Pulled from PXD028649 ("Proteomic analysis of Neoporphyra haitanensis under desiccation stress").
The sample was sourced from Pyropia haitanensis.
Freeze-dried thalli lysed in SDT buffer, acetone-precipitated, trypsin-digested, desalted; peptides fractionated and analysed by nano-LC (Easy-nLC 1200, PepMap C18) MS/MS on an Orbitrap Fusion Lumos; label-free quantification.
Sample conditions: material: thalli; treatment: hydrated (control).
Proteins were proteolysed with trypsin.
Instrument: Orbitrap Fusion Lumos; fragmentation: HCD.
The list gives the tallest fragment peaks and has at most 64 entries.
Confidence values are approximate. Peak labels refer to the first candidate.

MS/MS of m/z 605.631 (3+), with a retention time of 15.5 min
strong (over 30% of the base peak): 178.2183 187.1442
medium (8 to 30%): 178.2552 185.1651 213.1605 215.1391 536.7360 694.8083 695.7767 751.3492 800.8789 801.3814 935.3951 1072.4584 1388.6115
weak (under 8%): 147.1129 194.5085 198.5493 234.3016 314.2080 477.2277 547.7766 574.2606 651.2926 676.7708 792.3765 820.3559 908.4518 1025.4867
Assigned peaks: y1 = 147.1129 | int(IV-28) = 185.1651 | a2 = 187.1442 | int(IV) = 213.1605 | b2 = 215.1391 | b3 = 314.2080 | y4 = 477.2277 | y9^2+ = 536.7360 | y11^2+ = 651.2926 | y12^2+ = 694.8083 | y13^2+ = 751.3492 | y14-17^2+ = 792.3765 | y14^2+ = 800.8789 | y14^2+ M+1 = 801.3814 | y7 = 820.3559 | y8 = 935.3951 | y9 = 1072.4584 | y12 = 1388.6115
Call: TIVISTQHDDEVSNEK
Assignment confidence: 99%
Lower-ranked matches: -
Modified residues: none; Intensity explained: 78%; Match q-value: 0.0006; Peptide ends: one end was not made by the enzyme; Residues whose order the peaks leave open: T1-I2, T6-Q7, D10-V12, S13-E15